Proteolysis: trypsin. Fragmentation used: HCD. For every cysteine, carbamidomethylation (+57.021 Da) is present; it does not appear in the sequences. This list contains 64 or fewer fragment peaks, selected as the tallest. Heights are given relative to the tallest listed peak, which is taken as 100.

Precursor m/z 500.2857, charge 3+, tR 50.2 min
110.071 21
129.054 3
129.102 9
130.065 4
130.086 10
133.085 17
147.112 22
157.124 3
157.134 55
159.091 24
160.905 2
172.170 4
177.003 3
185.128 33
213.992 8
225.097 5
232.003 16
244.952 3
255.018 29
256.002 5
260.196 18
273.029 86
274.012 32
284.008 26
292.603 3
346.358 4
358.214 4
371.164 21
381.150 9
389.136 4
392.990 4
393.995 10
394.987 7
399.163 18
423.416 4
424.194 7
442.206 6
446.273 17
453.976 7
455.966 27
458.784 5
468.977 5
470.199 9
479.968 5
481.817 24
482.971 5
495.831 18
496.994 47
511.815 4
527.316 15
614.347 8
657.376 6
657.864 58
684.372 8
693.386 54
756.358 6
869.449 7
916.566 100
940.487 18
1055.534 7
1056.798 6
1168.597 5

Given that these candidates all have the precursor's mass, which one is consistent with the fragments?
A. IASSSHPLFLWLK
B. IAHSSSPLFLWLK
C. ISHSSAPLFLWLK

A, that is, IASSSHPLFLWLK. b and y ions that find a matching peak: 11 for A, 9 for B and 7 for C.

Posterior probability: 0.99
Marked peaks: y7 at 916.566 | y11 2+ at 657.864 | a2 at 157.134 | y12 2+ at 693.386 | b2 at 185.128 | immonium W at 159.091 | y1 at 147.112 | immonium H at 110.071 | b9 at 940.487 | SSSH internal at 399.163 | y2 at 260.196 | y3 at 446.273 | y8 2+ at 527.316 | y1-NH3 at 130.086 | y1-H2O at 129.102 | y10 2+ at 614.347 | y12-H2O 2+ at 684.372 | PLFLW internal at 657.376 | y7 2+ at 458.784 | SH internal at 225.097 | PLF internal at 358.214